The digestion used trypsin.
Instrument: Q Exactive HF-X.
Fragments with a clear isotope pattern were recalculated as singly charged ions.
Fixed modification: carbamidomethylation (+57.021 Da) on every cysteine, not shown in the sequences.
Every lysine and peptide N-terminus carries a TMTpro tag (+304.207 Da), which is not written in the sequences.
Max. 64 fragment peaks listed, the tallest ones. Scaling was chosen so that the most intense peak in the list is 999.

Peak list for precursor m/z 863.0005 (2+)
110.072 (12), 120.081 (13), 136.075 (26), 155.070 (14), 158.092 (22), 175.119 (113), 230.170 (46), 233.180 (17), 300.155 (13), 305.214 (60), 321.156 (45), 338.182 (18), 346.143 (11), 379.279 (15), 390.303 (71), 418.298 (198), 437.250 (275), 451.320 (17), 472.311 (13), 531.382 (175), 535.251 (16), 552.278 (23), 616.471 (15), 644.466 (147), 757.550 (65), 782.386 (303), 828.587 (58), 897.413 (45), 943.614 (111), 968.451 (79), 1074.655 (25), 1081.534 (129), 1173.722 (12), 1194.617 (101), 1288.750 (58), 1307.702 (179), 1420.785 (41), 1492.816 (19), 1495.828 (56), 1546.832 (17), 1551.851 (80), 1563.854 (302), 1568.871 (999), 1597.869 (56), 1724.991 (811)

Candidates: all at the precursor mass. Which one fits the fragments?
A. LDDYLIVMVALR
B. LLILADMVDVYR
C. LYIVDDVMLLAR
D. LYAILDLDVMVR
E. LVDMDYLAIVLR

Option B. Matched b and y fragment ions: 3 for A, 19 for B, 3 for C, 3 for D and 3 for E.

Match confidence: very high
Ion assignments: 136.075 imm. Y, 158.092 y1-NH3, 175.119 y1, 300.155 internal LAD, 305.214 intact tag, 321.156 y2-NH3, 338.182 y2, 346.143 internal DMV, 390.303 a1, 418.298 b1, 437.250 y3, 531.382 b2, 535.251 y4-NH3, 552.278 y4, 616.471 a3, 644.466 b3, 757.550 b4, 782.386 y6, 828.587 b5, 897.413 y7, 943.614 b6, 968.451 y8, 1074.655 b7, 1081.534 y9, 1173.722 b8, 1194.617 y10, 1288.750 b9, 1307.702 y11, 1724.991 precursor